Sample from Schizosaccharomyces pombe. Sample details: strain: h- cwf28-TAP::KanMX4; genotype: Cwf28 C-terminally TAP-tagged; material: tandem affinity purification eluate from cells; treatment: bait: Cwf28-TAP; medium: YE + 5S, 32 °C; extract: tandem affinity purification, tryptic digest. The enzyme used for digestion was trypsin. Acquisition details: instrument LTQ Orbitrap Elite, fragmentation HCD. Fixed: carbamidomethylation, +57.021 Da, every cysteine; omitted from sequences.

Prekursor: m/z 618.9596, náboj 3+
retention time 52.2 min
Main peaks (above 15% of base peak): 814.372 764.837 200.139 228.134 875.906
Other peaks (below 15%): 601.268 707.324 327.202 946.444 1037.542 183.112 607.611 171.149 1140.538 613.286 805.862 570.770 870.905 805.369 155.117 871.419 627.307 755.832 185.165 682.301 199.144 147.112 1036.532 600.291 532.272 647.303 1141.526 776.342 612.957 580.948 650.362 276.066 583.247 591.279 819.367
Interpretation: NLVDCIGHGLEDEQQK
ID confidence: 99%
Chemical formula: C76H123N23O29S
Monoisotopic mass: 1853.8578 Da
Error: -0.4 ppm
Bonds covered: 11 of 15
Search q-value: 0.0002
From protein: U2 snRNP component prp10 (prp10, Q10178)
Taxon: Schizosaccharomyces pombe
Stretches of unproven order: G7-H8, G9-L10, E13-Q15
Ions assigned: 147.112: y1 | 200.139: a2 | 228.134: b2 | 276.066: int. DC | 327.202: b3 | 532.272: y4 | 570.770: y10++ | 580.948: y15+++ | 612.957: precursor-H2O+++ | 613.286: precursor-NH3+++ | 627.307: y11++ | 647.303: y5 | 707.324: y12++ | 755.832: y13-H2O++ | 764.837: y13++ | 776.342: y6 | 805.369: y14-H2O++ | 805.862: y14-NH3++ | 814.372: y14++ | 870.905: y15++ | 871.419: y7-H2O | 946.444: y8 | 1140.538: y10